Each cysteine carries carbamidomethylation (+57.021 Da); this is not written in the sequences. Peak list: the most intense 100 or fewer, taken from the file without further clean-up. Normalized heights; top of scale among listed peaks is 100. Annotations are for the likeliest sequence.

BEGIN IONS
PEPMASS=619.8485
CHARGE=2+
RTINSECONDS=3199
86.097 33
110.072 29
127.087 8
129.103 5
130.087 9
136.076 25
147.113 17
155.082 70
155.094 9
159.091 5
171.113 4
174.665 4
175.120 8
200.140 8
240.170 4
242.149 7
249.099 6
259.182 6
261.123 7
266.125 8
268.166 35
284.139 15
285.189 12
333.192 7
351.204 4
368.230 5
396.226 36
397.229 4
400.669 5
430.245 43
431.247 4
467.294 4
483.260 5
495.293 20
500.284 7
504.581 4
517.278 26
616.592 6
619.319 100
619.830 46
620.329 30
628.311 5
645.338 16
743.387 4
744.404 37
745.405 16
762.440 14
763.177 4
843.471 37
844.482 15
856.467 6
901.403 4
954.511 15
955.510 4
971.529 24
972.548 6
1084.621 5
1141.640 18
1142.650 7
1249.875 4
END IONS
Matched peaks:
y1: 147.113
y2: 333.192
y3: 430.245
y4: 517.278
y5: 645.338
y6: 744.404
y7: 843.471
y8: 971.529
y9: 1084.621
y10: 1141.640
b2: 155.082
b3: 268.166
b4: 396.226
b5: 495.293
y1-H2O: 129.103
y1-NH3: 130.087
y5-NH3: 628.311
y8-NH3: 954.511
a2: 127.087
a3: 240.170
a4: 368.230
int. GL: 171.113
int. LQ: 242.149
int. PW: 284.139
Imm-L/I: 86.097
Imm-W: 159.091
b4 13C: 397.229
y3 13C: 431.247
y6 13C: 745.405
y7 13C: 844.482
y8-NH3 13C: 955.510
y10 13C: 1142.650
Call: PGLQVVQSPWK (0.99)
Modifications: none; Formula: C58H91N15O15; Monoisotopic mass: 1237.6819 Da; Precursor mass error: +0.4 ppm; Explained intensity: 60%; Bond coverage: 10 of 10; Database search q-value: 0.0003

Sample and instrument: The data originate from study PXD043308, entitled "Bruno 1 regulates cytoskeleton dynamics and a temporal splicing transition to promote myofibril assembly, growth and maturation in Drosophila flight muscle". The sample analysed here came from Drosophila melanogaster. The sample: material: flight muscle. The protease here was trypsin. Run on Q Exactive HF, fragmented with HCD.